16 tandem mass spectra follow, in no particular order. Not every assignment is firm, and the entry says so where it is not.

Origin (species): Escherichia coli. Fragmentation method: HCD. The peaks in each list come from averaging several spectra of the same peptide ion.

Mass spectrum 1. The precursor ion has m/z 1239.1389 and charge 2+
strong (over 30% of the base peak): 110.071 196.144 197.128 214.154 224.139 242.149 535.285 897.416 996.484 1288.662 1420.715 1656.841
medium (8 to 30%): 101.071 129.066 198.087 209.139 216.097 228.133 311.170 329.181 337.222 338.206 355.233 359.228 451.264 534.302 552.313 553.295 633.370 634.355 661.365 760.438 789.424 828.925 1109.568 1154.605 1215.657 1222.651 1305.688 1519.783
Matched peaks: b2 +QL = 242.149; b3 +I = 355.233; b11++ = 661.365; y16-NH3++ = 996.484; y18-H2O++ = 1109.568; b2-H2O = 224.139; b3-H2O = 337.222; b3-NH3 = 338.206; b4-H2O = 451.264; b5-H2O = 552.313; b5-NH3 = 553.295; b7-NH3 = 789.424; a1 = 101.071; a2 = 214.154; internal VP = 197.128; internal NT-H2O = 198.087; internal NT = 216.097; internal IN = 228.133; internal INT-H2O = 311.170; internal INT = 329.181; imm(H) = 110.071
Proposed peptides: {"QLINTVHVDM[+57.0215]LIVPLR[+57.0215]DEEE": "50%", "another sequence or form": "50%"}

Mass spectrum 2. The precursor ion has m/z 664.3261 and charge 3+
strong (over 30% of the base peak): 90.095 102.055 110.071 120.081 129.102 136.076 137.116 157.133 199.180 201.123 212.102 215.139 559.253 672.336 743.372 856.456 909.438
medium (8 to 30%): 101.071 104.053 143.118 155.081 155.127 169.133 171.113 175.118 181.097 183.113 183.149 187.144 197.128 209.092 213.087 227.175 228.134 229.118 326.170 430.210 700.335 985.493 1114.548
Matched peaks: y1 +R = 175.118; b2 +K[+0.9840]A = 201.123; b2-H2O = 183.113; imm(E) = 102.055; imm(M) = 104.053
Proposed peptides: {"K[+0.9840]ALTEAN[+0.9840]GDIELAIEN[+0.9840]MR": "55%", "IDTEKSSVFDYRGFNGR": "10%", "another sequence or form": "35%"}

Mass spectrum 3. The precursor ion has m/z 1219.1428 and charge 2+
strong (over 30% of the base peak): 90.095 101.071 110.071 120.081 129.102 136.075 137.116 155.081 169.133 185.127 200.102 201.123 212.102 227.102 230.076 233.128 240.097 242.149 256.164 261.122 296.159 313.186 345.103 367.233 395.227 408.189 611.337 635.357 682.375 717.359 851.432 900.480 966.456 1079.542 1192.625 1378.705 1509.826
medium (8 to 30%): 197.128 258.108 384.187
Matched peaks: y1 +R[+10.0083] = 185.127; y5 = 611.337; y6 +A = 682.375; y8 +FA = 900.480; y15 = 1509.826; b2 +QA = 200.102; b3 +L = 313.186; y3-H2O = 367.233; b3-NH3 = 296.159; b4-NH3 = 395.227; a1 = 101.071; internal AAL = 256.164; internal PGSAA = 384.187; imm(F) = 120.081
Proposed peptides: {"QALVEQMQPGSAALIFAAPEVTR[+10.0083]": "90%"}
Protein's organism: Escherichia coli

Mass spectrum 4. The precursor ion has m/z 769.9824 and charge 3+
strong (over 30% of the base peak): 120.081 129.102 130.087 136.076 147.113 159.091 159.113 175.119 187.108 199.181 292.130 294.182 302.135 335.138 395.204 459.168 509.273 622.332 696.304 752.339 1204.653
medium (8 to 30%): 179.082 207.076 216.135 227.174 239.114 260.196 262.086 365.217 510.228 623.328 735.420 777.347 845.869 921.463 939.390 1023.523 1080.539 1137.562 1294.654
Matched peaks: y1 +R = 175.119; y3 +GY = 395.204; y4 +D = 510.228; y5 +W = 696.304; y7 +NE = 939.390; b2 +YQ = 292.130; internal NYG = 335.138; imm(Y) = 136.076; imm(W) = 159.091
Proposed peptides: {"YQW[+43.9898]QNYGAANENEWDGYR": "90%"}
Protein's organism: Escherichia coli

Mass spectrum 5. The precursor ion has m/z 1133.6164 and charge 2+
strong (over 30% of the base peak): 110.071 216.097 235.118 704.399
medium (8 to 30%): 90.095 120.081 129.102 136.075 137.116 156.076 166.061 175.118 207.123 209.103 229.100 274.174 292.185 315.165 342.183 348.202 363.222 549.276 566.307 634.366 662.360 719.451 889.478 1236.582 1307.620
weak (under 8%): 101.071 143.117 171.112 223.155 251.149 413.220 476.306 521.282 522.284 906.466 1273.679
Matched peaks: y2 +HK[+8.0142] = 292.185; y3 +A = 363.222; y4 +L = 476.306; y6 +PM = 704.399; y8 +GQ = 889.478; y12 = 1273.679; b2 +TN = 216.097; b3 +V = 315.165; b5 +PH = 549.276; b6 +I = 662.360; y1-H2O = 137.116; y2-H2O = 274.174; a5 = 521.282; a6 = 634.366; internal PML = 342.183; internal PHI = 348.202; internal PMLA = 413.220; internal PHIFA = 566.307; imm(Q) = 101.071; imm(H) = 110.071; imm(F) = 120.081
Proposed peptides: {"TNVPHIFAIGDIVGQPMLAHK[+8.0142]": "99%"}
Protein's organism: Escherichia coli

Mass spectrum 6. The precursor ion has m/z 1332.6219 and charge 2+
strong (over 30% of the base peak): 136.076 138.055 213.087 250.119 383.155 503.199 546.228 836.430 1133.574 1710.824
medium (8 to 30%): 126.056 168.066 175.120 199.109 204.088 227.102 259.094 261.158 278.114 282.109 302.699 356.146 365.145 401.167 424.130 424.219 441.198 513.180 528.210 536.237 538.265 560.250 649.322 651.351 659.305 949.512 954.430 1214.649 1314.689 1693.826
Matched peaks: y2 +NK = 261.158; y3 +Y = 424.219; y4 +N = 538.265; y5 +L = 651.351; y7 +GQ = 836.430; y8 +L = 949.512; y14 = 1710.824; b2 +NY = 278.114; b8 = 954.430; y14-NH3 = 1693.826; a2 = 250.119; internal PDST = 401.167; internal PNANY = 560.250; imm(Y) = 136.076
Proposed peptides: {"NYPDSTYLPNANYW[+15.9949]LGQLNYNK": "90%"}
Protein's organism: Escherichia coli

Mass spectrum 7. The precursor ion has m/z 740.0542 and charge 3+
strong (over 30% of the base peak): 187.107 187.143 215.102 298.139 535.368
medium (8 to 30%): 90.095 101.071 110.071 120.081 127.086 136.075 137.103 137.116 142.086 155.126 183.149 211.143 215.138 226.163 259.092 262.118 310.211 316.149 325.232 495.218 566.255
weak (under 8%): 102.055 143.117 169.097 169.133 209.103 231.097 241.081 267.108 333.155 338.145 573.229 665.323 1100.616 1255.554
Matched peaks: y1 +K[+8.0142] = 155.126; y2 +A = 226.163; y3 +V = 325.232; y5 +PI = 535.368; y10 = 1100.616; b2 +DV = 215.102; b3 +T = 316.149; y1-H2O = 137.116; b3-H2O = 298.139; a2 = 187.107; internal PI-CO = 183.149; internal TI-CO = 187.143; internal AH = 209.103; internal PI = 211.143; internal TI = 215.138; internal EE-CO = 231.097; internal EE-H2O = 241.081; internal EE = 259.092; internal FN = 262.118; internal HE = 267.108; internal PIV = 310.211; internal FNA = 333.155; internal AHE = 338.145; internal HELD = 495.218; imm(E) = 102.055; imm(H) = 110.071; imm(F) = 120.081
Proposed peptides: {"DVTIEEFNAVAHELDPIVAK[+8.0142]": "90%"}
Protein's organism: Escherichia coli

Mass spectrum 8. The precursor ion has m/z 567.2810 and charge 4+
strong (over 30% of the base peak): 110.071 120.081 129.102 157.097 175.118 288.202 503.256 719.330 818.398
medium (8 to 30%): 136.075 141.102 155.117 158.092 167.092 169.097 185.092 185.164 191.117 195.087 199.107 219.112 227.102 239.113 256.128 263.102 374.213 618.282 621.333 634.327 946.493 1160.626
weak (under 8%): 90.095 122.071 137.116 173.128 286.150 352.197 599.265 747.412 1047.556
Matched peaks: y1 +R = 175.118; y3 +AQ = 374.213; y4 +E = 503.256; y5 +D = 618.282; y6 +T = 719.330; y7 +V = 818.398; y8 +K = 946.493; y10 +TL = 1160.626; b2 +SP = 185.092; b3 +A = 256.128; y1-NH3 = 158.092; y2-NH3 = 286.150; a2 = 157.097; internal PA-CO = 141.102; internal PA = 169.097; internal AF-CO = 191.117; internal AF = 219.112; internal FD = 263.102; imm(F) = 120.081
Proposed peptides: {"SPAFDSIM[+57.0215]AETLKVTDEAQR": "80%", "SPAFDSIMAE[+57.0215]TLKVTDEAQR": "5%", "SPAFD[+57.0215]SIMAETLKVTDEAQR": "5%"}
Too few site-determining ions to place the modification firmly.
Protein's organism: Escherichia coli

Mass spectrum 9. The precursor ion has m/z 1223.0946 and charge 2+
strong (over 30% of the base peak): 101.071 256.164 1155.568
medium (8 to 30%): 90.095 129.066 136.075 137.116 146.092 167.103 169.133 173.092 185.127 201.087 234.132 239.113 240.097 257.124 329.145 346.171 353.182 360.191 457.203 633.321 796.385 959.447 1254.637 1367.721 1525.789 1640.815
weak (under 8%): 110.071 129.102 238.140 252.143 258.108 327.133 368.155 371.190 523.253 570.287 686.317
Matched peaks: b2 +AE = 201.087; b3 +Q = 329.145; b4 +Q = 457.203; b5 +L = 570.287; b7-H2O = 796.385; b15-H2O = 1640.815; a2 = 173.092; imm(Q) = 101.071; imm(Y) = 136.075
Proposed peptides: {"AEQQLDK[+0.9840]DSAIVPVYYYVN[+0.9840]AR[+0.9840]": "60%", "another sequence or form": "40%"}

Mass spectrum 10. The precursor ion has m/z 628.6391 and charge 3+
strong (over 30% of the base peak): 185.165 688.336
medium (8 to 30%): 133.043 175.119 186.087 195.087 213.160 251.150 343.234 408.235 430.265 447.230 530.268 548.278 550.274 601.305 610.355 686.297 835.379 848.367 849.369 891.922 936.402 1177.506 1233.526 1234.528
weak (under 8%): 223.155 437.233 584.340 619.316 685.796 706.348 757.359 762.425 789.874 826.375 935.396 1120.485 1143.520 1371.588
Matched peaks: y1 +R = 175.119; y4 +GTN = 447.230; y5 +T = 548.278; y6 +A = 619.316; y7 +S = 706.348; b2 +VL = 213.160; b8 = 762.425; y5-H2O = 530.268; y6-H2O = 601.305; y7-H2O = 688.336; a2 = 185.165; internal GQ = 186.087; internal HG = 195.087; internal LH-CO = 223.155; internal LH = 251.150
Proposed peptides: {"VLGQLHGGPSSC[+42.0106]SATGTNR": "90%"}

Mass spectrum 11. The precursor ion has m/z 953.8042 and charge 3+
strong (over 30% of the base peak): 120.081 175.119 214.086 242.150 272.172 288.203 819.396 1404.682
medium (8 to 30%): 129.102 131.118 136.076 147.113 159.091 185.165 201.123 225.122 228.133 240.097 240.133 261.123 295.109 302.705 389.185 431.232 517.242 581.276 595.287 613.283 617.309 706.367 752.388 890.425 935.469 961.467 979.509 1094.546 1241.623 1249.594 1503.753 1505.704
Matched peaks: y1 +R = 175.119; y2 +I = 288.203; y5 +K[+58.0055]YD = 752.388; b2 +LQ = 242.150; b3 +M[+15.9949] = 389.185; b4 +Q = 517.242; y9-NH3++ = 613.283; b2-NH3 = 225.122; imm(F) = 120.081; imm(Y) = 136.076
Proposed peptides: {"LQM[+15.9949]QQLQQNNIVYFDLDK[+58.0055]YDIR": "90%"}
Protein's organism: Escherichia coli

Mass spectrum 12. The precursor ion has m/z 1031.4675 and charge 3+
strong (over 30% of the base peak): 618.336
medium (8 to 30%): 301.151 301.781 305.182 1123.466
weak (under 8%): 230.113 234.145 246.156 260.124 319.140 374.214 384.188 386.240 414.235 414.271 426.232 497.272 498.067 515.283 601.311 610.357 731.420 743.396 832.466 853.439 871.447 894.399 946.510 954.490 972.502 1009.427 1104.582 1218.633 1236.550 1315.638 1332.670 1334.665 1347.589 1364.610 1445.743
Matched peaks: y2 +SK = 234.145; y3 +A = 305.182; b3 +TAS = 260.124; y4-H2O = 386.240; y6-H3PO4 = 601.311; y21-H2O++ = 1123.466; b5-H2O = 426.232
Proposed peptides: {"TASLAQEGATSSAVGFNIQLNDCDT[+79.9663]NVASK": "50%", "another sequence or form": "50%"}

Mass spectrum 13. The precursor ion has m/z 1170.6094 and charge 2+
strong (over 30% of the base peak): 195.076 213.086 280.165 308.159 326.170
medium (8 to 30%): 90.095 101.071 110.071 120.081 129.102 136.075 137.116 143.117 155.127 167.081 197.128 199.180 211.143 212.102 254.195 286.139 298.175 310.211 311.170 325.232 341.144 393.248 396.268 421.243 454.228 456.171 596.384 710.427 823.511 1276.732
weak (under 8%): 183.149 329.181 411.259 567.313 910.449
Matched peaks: none
Proposed peptides: no confident match

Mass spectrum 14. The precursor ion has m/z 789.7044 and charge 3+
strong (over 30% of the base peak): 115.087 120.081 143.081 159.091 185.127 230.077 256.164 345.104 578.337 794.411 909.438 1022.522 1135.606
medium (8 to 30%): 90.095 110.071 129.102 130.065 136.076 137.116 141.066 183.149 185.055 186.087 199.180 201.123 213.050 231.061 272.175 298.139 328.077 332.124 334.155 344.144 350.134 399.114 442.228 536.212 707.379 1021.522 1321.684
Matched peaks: b2 +AA = 143.081; a2 = 115.087; internal N[+0.9840]SF-H2O = 332.124; internal DDL = 344.144; internal NDD = 345.104; internal N[+0.9840]SF = 350.134; internal N[+0.9840]SFW = 536.212; imm(F) = 120.081; imm(W) = 159.091
Proposed peptides: {"AANDDLLN[+0.9840]SFWLLDSEK[+0.9840]GEAR[+0.9840]": "30%", "AAN[+0.9840]DDLLNSFWLLDSEK[+0.9840]GEAR[+0.9840]": "25%", "another sequence or form": "45%"}
Too few site-determining ions to place the modification firmly.

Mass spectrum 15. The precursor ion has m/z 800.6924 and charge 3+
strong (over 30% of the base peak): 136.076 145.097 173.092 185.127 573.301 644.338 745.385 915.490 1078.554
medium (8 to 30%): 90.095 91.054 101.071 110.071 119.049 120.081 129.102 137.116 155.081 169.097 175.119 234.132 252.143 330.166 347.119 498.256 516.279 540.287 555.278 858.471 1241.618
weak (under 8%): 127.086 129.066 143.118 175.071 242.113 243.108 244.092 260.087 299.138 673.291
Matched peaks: y1 +R = 175.119; b2 +TA = 173.092; b2-H2O = 155.081; b3-H2O = 242.113; a2 = 145.097; internal SGD = 260.087; internal SSGD = 347.119; imm(Q) = 101.071; imm(Y) = 136.076
Proposed peptides: {"TASSGDYN[+0.9840]K[+0.9840]N[+0.9840]QYYGITAGPAYR": "15%", "TASSGDYNK[+0.9840]N[+0.9840]Q[+0.9840]YYGITAGPAYR": "15%", "TASSGDYN[+0.9840]K[+0.9840]NQ[+0.9840]YYGITAGPAYR": "15%", "TASSGDYNK[+0.9840]N[+0.9840]QYYGITAGPAYR[+0.9840]": "5%", "another sequence or form": "50%"}
Too few site-determining ions to place the modification firmly.

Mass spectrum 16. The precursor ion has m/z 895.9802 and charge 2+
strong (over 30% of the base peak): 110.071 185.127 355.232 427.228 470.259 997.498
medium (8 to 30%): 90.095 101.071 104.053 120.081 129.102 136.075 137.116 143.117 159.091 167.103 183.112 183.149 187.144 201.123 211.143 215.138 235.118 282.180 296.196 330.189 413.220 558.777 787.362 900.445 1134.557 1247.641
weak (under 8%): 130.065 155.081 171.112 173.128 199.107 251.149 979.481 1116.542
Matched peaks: y1 +R[+10.0083] = 185.127; y3 +GL = 355.232; y4 +D = 470.259; y7 +AMD = 787.362; y8 +I = 900.445; y9 +P = 997.498; y10 +H = 1134.557; y11 +I = 1247.641; y9-H2O = 979.481; y10-H2O = 1116.542; y10-H2O++ = 558.777; b4-H2O = 413.220; internal GL-CO = 143.117; internal GL = 171.112; internal VT-CO = 173.128; internal VT-H2O = 183.112; internal PI-CO = 183.149; internal TL-CO = 187.144; internal VT = 201.123; internal PI = 211.143; internal TL = 215.138; internal HP = 235.118; internal IH = 251.149; internal PIA = 282.180; imm(M) = 104.053; imm(H) = 110.071
Proposed peptides: {"MVVTLIHPIAMDDGLR[+10.0083]": "99%"}